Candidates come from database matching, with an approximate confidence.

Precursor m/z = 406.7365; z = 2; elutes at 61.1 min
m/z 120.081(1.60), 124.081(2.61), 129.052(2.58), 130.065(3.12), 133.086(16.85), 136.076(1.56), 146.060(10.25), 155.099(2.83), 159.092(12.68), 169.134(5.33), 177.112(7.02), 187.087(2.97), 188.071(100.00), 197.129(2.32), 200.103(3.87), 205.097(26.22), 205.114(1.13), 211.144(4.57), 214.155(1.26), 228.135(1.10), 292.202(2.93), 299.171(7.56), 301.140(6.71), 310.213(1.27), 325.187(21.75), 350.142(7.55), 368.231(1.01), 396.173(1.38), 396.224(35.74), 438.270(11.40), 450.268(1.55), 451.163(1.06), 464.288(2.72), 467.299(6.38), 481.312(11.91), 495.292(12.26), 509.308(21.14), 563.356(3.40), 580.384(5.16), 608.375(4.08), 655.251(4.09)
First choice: IPVQAVW
Certainty: 0.95
Mods: none; Theoretical neutral mass: 811.4592 Da; Precursor mass error: -1.0 ppm; Share of listed intensity explained: 48%; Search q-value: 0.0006; Neutral mass: 811.458 Da; Specificity: one end was not made by the enzyme
Fragment assignments: 159.09 is immonium W | 187.09 is y1-H2O | 205.10 is y1 | 211.14 is b2 | 292.20 is b3-H2O | 299.17 is VQA internal | 310.21 is b3 | 325.19 is PVQ internal | 396.22 is PVQA internal | 438.27 is b4 | 481.31 is a5 | 495.29 is PVQAV internal | 509.31 is b5 | 580.38 is a6 | 608.38 is b6

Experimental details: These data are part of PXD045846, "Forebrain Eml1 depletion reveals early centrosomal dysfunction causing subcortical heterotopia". The biological material was derived from Mus musculus. Sample details: strain: Neuro2A; material: cells; genotype: BioID-EML1 wild type; treatment: biotin; dose: 0.05 mM; extract: streptavidin pull-down of biotinylated proteins. Digestion: trypsin. The instrument was Q Exactive, and the fragmentation method was HCD.